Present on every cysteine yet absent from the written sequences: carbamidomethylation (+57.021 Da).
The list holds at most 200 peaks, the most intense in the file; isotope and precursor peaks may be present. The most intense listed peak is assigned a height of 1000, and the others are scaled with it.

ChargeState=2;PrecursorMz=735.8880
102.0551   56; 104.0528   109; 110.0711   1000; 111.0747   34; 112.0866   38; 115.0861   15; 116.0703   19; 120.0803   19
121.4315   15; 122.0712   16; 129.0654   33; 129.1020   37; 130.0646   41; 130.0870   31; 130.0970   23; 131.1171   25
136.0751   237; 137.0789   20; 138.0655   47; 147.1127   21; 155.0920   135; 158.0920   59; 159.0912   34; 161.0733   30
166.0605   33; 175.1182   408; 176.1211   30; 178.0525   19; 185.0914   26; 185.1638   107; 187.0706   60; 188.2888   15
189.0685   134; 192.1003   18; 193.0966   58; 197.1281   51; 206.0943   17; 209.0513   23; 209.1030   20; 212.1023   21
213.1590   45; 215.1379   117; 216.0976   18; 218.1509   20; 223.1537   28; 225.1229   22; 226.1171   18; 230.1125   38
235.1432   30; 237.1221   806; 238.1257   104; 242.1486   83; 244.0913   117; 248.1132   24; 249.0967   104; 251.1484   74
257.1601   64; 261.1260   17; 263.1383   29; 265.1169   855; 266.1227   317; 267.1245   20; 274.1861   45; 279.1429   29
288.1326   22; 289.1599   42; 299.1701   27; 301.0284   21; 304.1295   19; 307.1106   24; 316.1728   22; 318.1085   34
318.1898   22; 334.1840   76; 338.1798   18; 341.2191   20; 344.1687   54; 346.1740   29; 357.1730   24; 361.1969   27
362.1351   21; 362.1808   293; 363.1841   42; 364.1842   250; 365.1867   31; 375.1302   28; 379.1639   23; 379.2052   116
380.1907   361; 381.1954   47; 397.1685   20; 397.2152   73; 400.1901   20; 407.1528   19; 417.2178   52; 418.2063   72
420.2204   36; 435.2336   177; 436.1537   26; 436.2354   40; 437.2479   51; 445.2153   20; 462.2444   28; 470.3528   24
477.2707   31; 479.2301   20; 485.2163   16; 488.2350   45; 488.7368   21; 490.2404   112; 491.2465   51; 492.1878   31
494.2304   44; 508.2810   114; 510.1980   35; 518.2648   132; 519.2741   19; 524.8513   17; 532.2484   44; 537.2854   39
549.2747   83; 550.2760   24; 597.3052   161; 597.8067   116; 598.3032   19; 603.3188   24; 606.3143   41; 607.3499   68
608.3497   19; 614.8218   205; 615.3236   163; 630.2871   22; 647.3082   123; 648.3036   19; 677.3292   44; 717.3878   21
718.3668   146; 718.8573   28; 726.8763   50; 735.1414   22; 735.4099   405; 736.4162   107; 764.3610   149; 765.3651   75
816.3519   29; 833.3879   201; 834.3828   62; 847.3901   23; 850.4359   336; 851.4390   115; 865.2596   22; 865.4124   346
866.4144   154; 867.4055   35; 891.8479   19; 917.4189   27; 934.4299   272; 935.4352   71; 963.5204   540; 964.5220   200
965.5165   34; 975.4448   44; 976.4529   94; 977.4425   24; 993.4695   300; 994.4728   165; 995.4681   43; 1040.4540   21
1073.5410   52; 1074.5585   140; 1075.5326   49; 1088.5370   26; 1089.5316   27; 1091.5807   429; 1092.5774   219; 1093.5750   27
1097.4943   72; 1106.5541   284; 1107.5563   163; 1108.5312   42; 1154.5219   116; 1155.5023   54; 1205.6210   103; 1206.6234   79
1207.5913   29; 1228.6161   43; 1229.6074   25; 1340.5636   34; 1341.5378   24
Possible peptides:
#1 ELHQLDQVAYVR 99%
Molecular formula: C65H103N19O20
Matched intensity: 37%
Bonds covered: 9 of 11
Observed mass: 1469.761 Da
Residues the ladder does not order: E1-L2, D6-Q7
Peak labels: 110.0711 [immonium H], 963.5204 [y8], 1091.5807 [y9], 175.1182 [y1], 380.1907 [b3], 850.4359 [y7], 362.1808 [b3-18], 136.0751 [immonium Y], 1092.5774 [y9 M+1], 614.8218 [y10^2], 964.5220 [y8 M+1], 615.3236 [y10^2 M+1], 1074.5585 [y9-17], 215.1379 [a2], 379.2052 [int(LHQ)], 851.4390 [y7 M+1], 508.2810 [y4], 490.2404 [b4-18], 607.3499 [y5], 257.1601 [y2-17], 158.0920 [y1-17], 102.0551 [a1], 491.2465 [b4-18 M+1], 437.2479 [y3], 726.8763 [precursor-18^2], 381.1954 [b3 M+1], 274.1861 [y2], 494.2304 [int(HQLD)], 363.1841 [b3-18 M+1], 606.3143 [y10-17^2], 537.2854 [y9-18^2], 112.0866 [immonium R-17], 420.2204 [y3-17], 111.0747 [immonium H M+1], 176.1211 [y1 M+1], 1093.5750 [y9 M+2], 299.1701 [int(QVA)], 357.1730 [int(QLD)], 603.3188 [b5-18], 847.3901 [b7-17], 225.1229 [b2-18], 137.0789 [immonium Y M+1], 608.3497 [y5 M+1]
Likely interfering peptide: TYVLQTSQNPYR, 2+, precursor 735.37. Ions: 265.1169 [b2], 338.1798 [y2], 364.1842 [b3], 435.2336 [y3], 477.2707 [b4], 549.2747 [y4], 677.3292 [y5], 764.3610 [y6], 865.4124 [y7], 993.4695 [y8], 1106.5541 [y9], 1205.6210 [y10]

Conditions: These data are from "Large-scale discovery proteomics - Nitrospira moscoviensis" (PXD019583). In terms of species, the sample is from Nitrospira moscoviensis. Sample conditions: run type: fraction series; strain: M-1; genome: NZ_CP011801.1; material: cells; medium: NOB mineral salts medium with nitrite; setting: membrane bioreactor, steady state; extract: soluble protein fraction, high pH reversed-phase fractionated; fraction: high pH fraction 3. Protein digestion was performed with trypsin. The experiment used Q Exactive as its mass spectrometer.